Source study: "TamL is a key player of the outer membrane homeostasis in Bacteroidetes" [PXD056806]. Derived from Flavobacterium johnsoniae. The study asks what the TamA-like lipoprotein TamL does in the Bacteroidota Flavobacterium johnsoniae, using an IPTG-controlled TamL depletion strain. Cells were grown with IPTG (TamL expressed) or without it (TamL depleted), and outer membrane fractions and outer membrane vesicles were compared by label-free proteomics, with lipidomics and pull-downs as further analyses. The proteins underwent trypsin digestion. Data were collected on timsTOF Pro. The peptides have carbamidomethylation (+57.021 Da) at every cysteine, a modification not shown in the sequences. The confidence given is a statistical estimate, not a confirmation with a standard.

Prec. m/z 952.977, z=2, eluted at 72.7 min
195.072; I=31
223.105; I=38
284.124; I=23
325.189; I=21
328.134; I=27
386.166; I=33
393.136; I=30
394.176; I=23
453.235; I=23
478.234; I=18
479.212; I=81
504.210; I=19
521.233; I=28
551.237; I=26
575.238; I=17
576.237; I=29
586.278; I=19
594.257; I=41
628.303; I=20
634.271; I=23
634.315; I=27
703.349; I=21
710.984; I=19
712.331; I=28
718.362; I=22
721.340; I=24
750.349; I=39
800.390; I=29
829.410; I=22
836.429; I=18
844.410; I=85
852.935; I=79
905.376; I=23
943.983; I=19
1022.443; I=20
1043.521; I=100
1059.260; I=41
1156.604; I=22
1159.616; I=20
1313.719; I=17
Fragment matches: 393.14 is int YDGG, 479.21 is b4, 575.24 is b6-H2O, 718.36 is y6, 844.41 is b9-H2O, 943.98 is prec-H2O^2, 1043.52 is y9, 1156.60 is y10
Putative IDs: {"TVYDGGGVLPDIELEEAK": 0.90}
Elemental formula: C84H133N19O31
Monoisotopic mass: 1903.9415 Da
Intensity explained: 30%
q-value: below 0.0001
Source protein: Carboxyl-terminal processing protease (SAMN05444388_108149, A0A1M5RHQ0)
Observed mass: 1903.939 Da
Residues the ladder does not order: T1-D4, G5-V8, P10-I12, E13-K18